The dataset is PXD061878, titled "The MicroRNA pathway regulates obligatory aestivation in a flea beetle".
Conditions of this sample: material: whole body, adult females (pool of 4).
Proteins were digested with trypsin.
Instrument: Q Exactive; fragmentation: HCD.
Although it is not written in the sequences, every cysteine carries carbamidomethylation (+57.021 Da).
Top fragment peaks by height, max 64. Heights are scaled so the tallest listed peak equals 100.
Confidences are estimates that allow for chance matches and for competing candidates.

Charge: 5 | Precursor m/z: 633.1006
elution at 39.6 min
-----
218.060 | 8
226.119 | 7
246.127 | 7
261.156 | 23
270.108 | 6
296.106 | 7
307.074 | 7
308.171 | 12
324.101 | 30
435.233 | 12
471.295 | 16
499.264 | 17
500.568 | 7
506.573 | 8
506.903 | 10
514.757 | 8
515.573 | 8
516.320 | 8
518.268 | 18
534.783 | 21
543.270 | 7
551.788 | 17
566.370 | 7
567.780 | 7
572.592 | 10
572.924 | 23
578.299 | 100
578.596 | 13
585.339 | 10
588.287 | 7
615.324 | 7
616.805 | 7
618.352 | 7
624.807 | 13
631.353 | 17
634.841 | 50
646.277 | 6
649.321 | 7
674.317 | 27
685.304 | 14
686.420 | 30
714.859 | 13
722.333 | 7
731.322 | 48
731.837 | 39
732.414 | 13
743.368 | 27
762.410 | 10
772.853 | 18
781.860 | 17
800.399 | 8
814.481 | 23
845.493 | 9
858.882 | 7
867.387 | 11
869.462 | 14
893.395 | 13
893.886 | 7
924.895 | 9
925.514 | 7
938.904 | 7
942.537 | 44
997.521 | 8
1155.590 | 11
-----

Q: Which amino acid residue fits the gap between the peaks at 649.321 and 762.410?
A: The residue matching the gap of 113.089 is leucine or isoleucine (L/I), residue mass 113.084.

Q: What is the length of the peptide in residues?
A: Its length is 29 residues.

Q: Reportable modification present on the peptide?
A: No, none.

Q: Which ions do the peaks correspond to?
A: 261.156 (y2) | 471.295 (y4) | 585.339 (y5) | 732.414 (y6) | 869.462 (y7) | 435.233 (y7 2+) | 997.521 (y9) | 499.264 (y9 2+) | 534.783 (y10 2+) | 1155.590 (y11) | 578.299 (y11 2+) | 634.841 (y12 2+) | 714.859 (y13 2+) | 743.368 (y14 2+) | 800.399 (y15 2+) | 308.171 (b3) | 649.321 (b6) | 762.410 (b7) | 514.757 (b9 2+) | 588.287 (b10 2+) | 616.805 (b11 2+) | 674.317 (b12 2+) | 781.860 (b14 2+) | 867.387 (b16 2+) | 578.596 (b16 3+) | 722.333 (b20 3+) | 772.853 (b14-H2O 2+) | 858.882 (b16-NH3 2+) | 938.904 (b17-NH3 2+) | 218.060 (internal-GC)

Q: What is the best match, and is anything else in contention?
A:
#1 GLHGFHIHEFGDNTNGCISAGAHFNPLNK, 0.99

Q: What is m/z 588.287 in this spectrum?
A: The identity of the m/z 588.287 peak is b10 2+: the first 10 residues (GLHGFHIHEF), charge 2+.

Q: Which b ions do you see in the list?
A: b3, b6, b7, b9, b10, b11, b12, b14, b16 and b20.

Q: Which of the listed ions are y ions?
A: y2, y4, y5, y6, y7, y9, y10, y11, y12, y13, y14 and y15.